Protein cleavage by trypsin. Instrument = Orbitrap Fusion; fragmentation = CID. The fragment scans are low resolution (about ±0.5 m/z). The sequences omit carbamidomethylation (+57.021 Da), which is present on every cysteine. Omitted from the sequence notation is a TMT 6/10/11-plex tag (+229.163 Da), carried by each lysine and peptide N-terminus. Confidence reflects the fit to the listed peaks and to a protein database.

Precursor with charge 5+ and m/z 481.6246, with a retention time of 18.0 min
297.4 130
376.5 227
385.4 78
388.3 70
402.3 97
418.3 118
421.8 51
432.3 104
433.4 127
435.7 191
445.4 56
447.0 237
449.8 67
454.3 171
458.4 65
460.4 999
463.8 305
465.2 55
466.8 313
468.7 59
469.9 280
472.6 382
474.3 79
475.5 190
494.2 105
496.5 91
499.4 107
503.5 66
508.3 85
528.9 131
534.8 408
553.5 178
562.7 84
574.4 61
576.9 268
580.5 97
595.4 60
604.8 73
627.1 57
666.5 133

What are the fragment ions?
376.5 [y1 +K], 433.4 [y2 +G], 297.4 [y3++ +C], 627.1 [y8++], 534.8 [y11+++ +PDH], 432.3 [b2 +SD], 503.5 [b3 +A], 666.5 [b4 +Y], 402.3 [b5++ +H], 576.9 [b8++ +PDH], 496.5 [y6++ or y10-H2O+++]

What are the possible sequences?
* SDAYHPDHFNCTHCGK - 0.99

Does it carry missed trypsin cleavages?
None present.

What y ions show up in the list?
y1, y2, y3, y8 and y11.